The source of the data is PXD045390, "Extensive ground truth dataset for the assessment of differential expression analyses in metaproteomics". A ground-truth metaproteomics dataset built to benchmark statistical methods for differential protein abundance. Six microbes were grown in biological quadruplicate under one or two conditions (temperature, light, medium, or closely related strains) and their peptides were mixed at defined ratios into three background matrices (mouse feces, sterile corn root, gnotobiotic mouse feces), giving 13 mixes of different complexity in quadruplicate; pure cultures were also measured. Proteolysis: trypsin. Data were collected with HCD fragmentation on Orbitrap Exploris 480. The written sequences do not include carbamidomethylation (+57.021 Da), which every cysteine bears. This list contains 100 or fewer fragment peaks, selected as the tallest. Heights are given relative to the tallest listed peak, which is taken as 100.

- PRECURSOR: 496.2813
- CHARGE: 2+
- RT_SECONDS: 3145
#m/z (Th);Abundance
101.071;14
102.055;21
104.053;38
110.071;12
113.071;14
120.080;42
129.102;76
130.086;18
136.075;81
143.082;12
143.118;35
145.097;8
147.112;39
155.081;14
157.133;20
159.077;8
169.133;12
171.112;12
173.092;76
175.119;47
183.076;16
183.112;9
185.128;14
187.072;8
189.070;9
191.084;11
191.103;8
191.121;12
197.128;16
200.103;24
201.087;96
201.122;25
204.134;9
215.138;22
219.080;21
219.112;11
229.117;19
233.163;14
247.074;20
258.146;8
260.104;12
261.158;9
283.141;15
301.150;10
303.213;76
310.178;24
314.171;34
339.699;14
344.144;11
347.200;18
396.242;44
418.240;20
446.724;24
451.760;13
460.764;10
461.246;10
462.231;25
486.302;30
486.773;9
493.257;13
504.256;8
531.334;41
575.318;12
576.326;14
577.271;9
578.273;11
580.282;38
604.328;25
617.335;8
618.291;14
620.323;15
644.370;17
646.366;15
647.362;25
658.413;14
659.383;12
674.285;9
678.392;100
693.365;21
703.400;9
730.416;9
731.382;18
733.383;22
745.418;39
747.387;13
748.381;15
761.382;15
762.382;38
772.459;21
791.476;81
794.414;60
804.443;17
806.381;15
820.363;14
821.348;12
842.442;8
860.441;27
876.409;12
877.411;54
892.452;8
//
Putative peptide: AELFLDKR
Confidence: 0.50
Alternatives: AEIFLDKR (confidence 0.50)
These differ only by I and L, which have the same mass.
Peak annotations under the best match: immonium E 102.055, immonium F 120.080, a2 173.092, y1 175.119, b2-H2O 183.076, b2 201.087, y2 303.213, b3 314.171, y5++ 339.699, y6++ 396.242, y3 418.240, y7-H2O++ 451.760, y7++ 460.764, y5 678.392, y6 791.476
Probably mixed in: AQTLSFNGR, charge 2, m/z 497.26; its peaks: b2 200.103, b3 301.150, y5 580.282, y6 693.365, b7 762.382, y7 794.414